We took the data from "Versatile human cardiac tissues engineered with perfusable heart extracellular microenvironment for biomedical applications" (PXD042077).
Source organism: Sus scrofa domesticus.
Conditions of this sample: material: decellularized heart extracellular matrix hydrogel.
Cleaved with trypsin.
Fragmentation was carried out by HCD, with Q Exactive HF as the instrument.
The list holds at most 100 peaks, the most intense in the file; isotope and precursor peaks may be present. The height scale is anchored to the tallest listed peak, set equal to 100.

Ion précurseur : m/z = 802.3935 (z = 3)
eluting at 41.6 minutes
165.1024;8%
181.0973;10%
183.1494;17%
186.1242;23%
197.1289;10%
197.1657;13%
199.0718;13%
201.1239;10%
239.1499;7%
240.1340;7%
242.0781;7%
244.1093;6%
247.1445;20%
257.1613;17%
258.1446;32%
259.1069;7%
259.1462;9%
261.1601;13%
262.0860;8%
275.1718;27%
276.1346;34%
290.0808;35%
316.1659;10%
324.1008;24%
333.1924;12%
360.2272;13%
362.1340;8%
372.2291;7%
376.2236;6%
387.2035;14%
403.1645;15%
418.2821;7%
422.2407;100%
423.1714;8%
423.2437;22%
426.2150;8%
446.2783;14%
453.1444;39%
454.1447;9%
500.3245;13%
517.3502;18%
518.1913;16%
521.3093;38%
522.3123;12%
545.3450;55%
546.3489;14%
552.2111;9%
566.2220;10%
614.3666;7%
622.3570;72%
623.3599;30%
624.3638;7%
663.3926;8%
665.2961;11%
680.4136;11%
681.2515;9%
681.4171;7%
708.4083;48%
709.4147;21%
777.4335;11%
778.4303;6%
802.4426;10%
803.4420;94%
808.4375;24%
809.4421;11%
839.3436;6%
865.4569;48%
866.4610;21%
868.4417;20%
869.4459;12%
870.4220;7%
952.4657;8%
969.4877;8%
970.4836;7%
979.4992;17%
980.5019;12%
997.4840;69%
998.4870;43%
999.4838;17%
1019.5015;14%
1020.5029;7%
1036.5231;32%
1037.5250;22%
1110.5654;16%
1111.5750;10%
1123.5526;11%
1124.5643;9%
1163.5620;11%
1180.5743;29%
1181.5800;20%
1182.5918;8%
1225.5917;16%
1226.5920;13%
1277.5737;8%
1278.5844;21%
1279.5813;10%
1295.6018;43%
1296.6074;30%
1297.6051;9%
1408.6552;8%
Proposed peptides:
1. [+57.0215]-KFLVYC[+57.0215]EIDGSGNGWTVFQK (confidence 85%)
2. other (confidence 15%)
Precursor error: +2.7 ppm
Share of listed intensity explained: 82%
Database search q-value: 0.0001
Residues whose order the peaks leave open: Q19-K20
Identified fragments:
  186.1242 b1
  201.1239 TV internal
  244.1093 GW internal
  247.1445 VF internal
  257.1613 y2-H2O
  258.1446 y2-NH3
  259.1462 y2-NH3 isotope
  261.1601 y4++
  262.0860 C[+57.0215]E-CO internal
  275.1718 y2
  276.1346 FQ internal
  290.0808 C[+57.0215]E internal
  316.1659 b2-NH3
  324.1008 YC[+57.0215] internal
  333.1924 b2
  360.2272 FLV internal
  376.2236 LVY internal
  387.2035 WTV internal
  403.1645 C[+57.0215]EI internal
  418.2821 a3
  422.2407 y3
  423.1714 VYC[+57.0215] internal
  423.2437 y3 isotope
  426.2150 b6-NH3++
  446.2783 b3
  453.1444 YC[+57.0215]E internal
  454.1447 YC[+57.0215]E internal isotope
  517.3502 a4
  518.1913 C[+57.0215]EID internal
  521.3093 y4
  522.3123 y4 isotope
  545.3450 b4
  546.3489 b4 isotope
  552.2111 VYC[+57.0215]E internal
  622.3570 y5
  623.3599 y5 isotope
  624.3638 y5 2nd isotope
  680.4136 a5
  681.4171 a5 isotope
  708.4083 b5
  709.4147 b5 isotope
  808.4375 y6
  809.4421 y6 isotope
  865.4569 y7
  866.4610 y7 isotope
  868.4417 b6
  869.4459 b6 isotope
  969.4877 a7
  970.4836 a7 isotope
  979.4992 y8
  980.5019 y8 isotope
  997.4840 b7
  998.4870 b7 isotope
  999.4838 b7 2nd isotope
  1019.5015 y9-NH3
  1020.5029 y9-NH3 isotope
  1036.5231 y9
  1037.5250 y9 isotope
  1110.5654 b8
  1111.5750 b8 isotope
  1123.5526 y10
  1124.5643 y10 isotope
  1180.5743 y11
  1181.5800 y11 isotope
  1182.5918 y11 2nd isotope
  1225.5917 b9
  1226.5920 b9 isotope
  1278.5844 y12-NH3
  1279.5813 y12-NH3 isotope
  1295.6018 y12
  1296.6074 y12 isotope
  1297.6051 y12 2nd isotope
  1408.6552 b12-H2O